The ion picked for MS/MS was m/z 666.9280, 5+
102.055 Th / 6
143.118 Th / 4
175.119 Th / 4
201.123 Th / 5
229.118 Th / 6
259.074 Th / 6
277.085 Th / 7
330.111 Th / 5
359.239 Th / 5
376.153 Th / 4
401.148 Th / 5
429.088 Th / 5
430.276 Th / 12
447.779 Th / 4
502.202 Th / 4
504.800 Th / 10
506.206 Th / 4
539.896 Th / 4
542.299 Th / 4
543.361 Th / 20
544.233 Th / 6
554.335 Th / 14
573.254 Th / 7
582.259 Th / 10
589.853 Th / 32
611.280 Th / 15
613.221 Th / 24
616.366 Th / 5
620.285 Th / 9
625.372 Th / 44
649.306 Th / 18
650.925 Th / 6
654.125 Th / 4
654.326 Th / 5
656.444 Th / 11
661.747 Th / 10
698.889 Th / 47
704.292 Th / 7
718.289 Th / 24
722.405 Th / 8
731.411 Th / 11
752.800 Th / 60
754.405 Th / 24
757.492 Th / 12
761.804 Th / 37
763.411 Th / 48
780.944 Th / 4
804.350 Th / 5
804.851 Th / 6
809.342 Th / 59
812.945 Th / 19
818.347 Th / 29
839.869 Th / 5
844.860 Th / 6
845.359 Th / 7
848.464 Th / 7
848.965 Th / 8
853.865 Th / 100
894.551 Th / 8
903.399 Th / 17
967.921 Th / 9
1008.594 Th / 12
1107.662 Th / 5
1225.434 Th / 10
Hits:
- DDSTSHSDHQDPISLAVEM[+15.9949]AAVNHTILALAR | 99%
Mods: oxidation on M19 | Monoisotopic mass: 3329.5946 Da | Precursor error: +2.7 ppm | Bond coverage: 19 of 30 | From protein: Homeobox-containing protein 1 (HMBOX1, Q6NT76) | Order not fixed by the main ion series: D1-D11, L29-A30
Peak annotations: {"102.06": "imm(E)", "175.12": "y1", "201.12": "internal-IS", "229.12": "internal-VE", "259.07": "internal-EM[+15.9949]-H2O", "277.09": "internal-EM[+15.9949]", "359.24": "y3", "376.15": "internal-VEM[+15.9949]", "430.28": "y4", "447.78": "y8²⁺", "504.80": "y9²⁺", "542.30": "y15³⁺", "543.36": "y5", "554.34": "y10²⁺", "589.85": "y11²⁺", "613.22": "b11²⁺", "616.37": "y12-H2O²⁺", "625.37": "y12²⁺", "654.13": "p-CH4SO⁵⁺", "654.33": "p-CH4SO⁵⁺ iso1", "656.44": "y6", "661.75": "b12²⁺", "698.89": "y13²⁺", "718.29": "b13²⁺", "731.41": "y14-CH4SO²⁺", "752.80": "b14-H2O²⁺", "754.41": "y14-H2O²⁺", "757.49": "y7", "761.80": "b14²⁺", "763.41": "y14²⁺", "780.94": "y15-CH4SO²⁺", "809.34": "b15-H2O²⁺", "812.95": "y15²⁺", "818.35": "b15²⁺", "844.86": "b16-H2O²⁺", "845.36": "b16-NH3²⁺", "848.46": "y16²⁺", "848.97": "y16²⁺ iso1", "853.87": "b16²⁺", "894.55": "y8", "903.40": "b17²⁺", "967.92": "b18²⁺", "1008.59": "y9", "1107.66": "y10", "1225.43": "b11"}

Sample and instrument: This sample is of Homo sapiens origin. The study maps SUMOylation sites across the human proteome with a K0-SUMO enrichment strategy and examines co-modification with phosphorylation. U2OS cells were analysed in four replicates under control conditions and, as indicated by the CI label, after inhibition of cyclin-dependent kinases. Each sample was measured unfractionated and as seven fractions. Sample details: strain: U2OS; material: cells; extract: SUMO-modified peptides enriched; method: Q Exactive HF, fractionated; fraction: fraction 5. Ion dissociation was performed by HCD.